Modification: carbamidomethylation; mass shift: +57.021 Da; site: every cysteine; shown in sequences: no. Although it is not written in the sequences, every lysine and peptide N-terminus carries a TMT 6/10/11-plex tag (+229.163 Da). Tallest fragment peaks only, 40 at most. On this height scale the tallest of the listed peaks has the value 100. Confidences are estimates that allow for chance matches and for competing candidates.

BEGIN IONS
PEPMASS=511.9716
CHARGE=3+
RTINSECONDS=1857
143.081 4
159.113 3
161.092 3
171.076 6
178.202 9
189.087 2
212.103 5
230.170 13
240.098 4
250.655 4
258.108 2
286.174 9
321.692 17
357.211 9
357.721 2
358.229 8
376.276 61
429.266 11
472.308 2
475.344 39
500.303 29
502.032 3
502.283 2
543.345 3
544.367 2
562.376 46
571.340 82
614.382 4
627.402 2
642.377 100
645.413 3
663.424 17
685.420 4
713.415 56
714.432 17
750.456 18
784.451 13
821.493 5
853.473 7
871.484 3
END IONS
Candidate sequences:
1. QAAAAAASTSVK	0.99
Modified residues: only the fixed ones
Elemental formula: C60[13C]8H118N16[15N]2O21
Mass error: +0.1 ppm
Matched intensity: 86%
Cleavages seen: 11 of 11
Protein match: NADH dehydrogenase [ubiquinone] 1 alpha subcomplex subunit 6 (Ndufa6, Q9CQZ5)
Neutral mass: 1532.893 Da
Order taken from the database: none
Annotated peaks: int. AA = 143.081 | int. ST-CO = 161.092 | int. ST-H2O = 171.076 | int. ST = 189.087 | cleaved tag = 230.170 | b(1) = 358.229 | y(1) = 376.276 | b(2) = 429.266 | a(3) = 472.308 | y(2) = 475.344 | b(3) = 500.303 | a(4) = 543.345 | y(3)-H2O = 544.367 | y(3) = 562.376 | b(4) = 571.340 | a(5) = 614.382 | b(5) = 642.377 | y(4)-H2O = 645.413 | y(4) = 663.424 | a(6) = 685.420 | b(6) = 713.415 | y(5) = 750.456 | b(7) = 784.451 | y(6) = 821.493 | b(8)-H2O = 853.473 | b(8) = 871.484

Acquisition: The biological material was derived from Mus musculus. The sample: run type: fraction series; material: liver; genotype: Hlcs floxed; time: 24 h fasted; tmt mix: eGFP-injected control and iCre-injected Hlcs liver knockout; fraction: 3. Proteins were proteolysed with trypsin. These are HCD spectra acquired on Orbitrap Fusion Lumos.